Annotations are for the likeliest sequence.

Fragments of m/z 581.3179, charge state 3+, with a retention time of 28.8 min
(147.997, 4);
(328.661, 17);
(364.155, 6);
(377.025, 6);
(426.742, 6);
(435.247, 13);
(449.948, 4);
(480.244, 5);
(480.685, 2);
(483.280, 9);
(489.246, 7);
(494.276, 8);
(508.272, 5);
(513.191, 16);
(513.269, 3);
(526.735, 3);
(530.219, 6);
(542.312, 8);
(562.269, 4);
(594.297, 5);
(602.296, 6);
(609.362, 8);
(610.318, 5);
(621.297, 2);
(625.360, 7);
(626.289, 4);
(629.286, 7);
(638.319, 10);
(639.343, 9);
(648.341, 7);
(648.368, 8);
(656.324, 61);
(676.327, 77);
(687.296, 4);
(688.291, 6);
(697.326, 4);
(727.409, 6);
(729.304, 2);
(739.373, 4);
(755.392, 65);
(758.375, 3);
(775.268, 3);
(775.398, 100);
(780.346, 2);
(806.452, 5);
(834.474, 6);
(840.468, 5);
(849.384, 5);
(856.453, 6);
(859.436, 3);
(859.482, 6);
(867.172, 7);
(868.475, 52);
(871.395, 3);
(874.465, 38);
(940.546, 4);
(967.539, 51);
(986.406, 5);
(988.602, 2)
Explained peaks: {"b6++": 328.661, "y10++": 494.276, "b6-H2O": 638.319, "b12-H2O++": 639.343, "b12++": 648.341, "b6": 656.324, "y7": 676.327, "b7": 755.392, "y8-NH3": 758.375, "y8": 775.398, "y9-H2O": 856.453, "b8": 868.475, "y9": 874.465, "b9": 967.539}
Peptide matches: {"KDSPLDVIVVNDSGGVK": 0.90}
Modifications: none
Theoretical neutral mass: 1740.9258 Da
Mass error: +3.5 ppm
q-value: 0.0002

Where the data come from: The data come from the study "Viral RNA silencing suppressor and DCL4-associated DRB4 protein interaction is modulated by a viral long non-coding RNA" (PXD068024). Derived from Nicotiana benthamiana. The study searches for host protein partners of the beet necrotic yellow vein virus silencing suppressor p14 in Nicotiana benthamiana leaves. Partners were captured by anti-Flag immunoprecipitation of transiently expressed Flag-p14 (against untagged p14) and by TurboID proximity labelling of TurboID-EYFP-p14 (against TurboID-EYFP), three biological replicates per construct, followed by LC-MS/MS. The sample: material: leaf; treatment: TurboID-EYFP-p14 (bait); extract: streptavidin enrichment of biotinylated proteins; dose: 200 µM biotin; time: 40 h post-infiltration plus 6 h biotin; method: timsTOF Pro 2, DDA. The enzyme used for digestion was trypsin.